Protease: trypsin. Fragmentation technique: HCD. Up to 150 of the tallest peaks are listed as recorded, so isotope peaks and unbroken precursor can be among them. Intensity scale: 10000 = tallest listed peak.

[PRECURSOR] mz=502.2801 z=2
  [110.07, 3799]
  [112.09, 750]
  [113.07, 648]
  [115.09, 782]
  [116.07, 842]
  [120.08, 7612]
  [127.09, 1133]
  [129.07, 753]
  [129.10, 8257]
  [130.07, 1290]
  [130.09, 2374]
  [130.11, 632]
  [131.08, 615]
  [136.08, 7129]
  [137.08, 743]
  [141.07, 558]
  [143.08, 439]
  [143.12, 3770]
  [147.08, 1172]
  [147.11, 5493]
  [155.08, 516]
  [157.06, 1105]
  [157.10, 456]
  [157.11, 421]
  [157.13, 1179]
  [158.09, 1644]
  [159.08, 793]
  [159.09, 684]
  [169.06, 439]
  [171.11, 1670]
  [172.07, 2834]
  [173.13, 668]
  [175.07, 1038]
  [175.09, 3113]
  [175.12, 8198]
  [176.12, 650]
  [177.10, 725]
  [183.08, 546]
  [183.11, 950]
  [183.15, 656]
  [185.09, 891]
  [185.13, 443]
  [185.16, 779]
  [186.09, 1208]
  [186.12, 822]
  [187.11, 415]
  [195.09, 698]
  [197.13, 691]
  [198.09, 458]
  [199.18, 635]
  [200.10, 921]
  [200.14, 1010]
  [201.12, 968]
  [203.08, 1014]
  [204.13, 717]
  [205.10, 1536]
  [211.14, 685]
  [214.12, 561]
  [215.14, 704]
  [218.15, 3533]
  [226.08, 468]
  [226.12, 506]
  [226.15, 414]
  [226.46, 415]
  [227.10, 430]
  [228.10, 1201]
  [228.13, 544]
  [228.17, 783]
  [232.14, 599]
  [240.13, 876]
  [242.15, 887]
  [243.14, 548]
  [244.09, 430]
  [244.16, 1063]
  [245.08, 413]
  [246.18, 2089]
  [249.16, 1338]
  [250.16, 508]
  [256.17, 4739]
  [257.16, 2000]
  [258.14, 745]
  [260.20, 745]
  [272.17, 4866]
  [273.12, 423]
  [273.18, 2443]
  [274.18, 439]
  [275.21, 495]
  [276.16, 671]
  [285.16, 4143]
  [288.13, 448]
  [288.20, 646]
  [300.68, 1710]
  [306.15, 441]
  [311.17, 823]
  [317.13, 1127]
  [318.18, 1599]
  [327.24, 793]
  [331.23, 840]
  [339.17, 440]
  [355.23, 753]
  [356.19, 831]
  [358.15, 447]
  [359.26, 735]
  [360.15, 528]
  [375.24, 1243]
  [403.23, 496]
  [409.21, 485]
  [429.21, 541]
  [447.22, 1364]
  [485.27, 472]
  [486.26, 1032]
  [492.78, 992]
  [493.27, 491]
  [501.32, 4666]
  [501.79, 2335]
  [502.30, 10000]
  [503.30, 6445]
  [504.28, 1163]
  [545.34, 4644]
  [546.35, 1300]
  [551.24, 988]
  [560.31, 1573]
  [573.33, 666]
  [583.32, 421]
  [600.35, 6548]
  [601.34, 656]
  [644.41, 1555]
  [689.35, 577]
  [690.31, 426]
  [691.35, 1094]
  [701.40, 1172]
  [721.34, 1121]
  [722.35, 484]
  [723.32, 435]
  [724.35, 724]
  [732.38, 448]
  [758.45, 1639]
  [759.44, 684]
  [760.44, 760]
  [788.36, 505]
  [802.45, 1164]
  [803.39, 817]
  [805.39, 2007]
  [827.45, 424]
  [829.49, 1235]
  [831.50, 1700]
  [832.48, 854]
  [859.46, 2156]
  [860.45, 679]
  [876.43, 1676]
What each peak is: y1 +R at 175.12, y3 +TV at 375.24, y5 +GL at 545.34, y6 +V at 644.41, y7 +N at 758.45, y8 +A at 829.49, b2 +SS at 175.07, b4 +AN at 360.15, y1-H2O at 157.11, y1-NH3 at 158.09, y2-NH3 at 257.16, b2-H2O at 157.06, b3-H2O at 228.10, a2 at 147.08, parent-H2O 2+ at 493.27, imm. R-NH3 at 112.09, y1 iso1 at 176.12, y5 iso1 at 546.35
Leading candidate: SSANVGLTVR (prob. 99%)
Modified residues: none | Elemental formula: C41H74N14O15 | Calculated monoisotopic mass: 1002.5458 Da | Precursor mass error: -0.2 ppm | Bonds covered: 6 of 9 | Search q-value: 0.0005 | Neutral mass: 1002.546 Da | Order taken from the database: G6-L7, T8-V9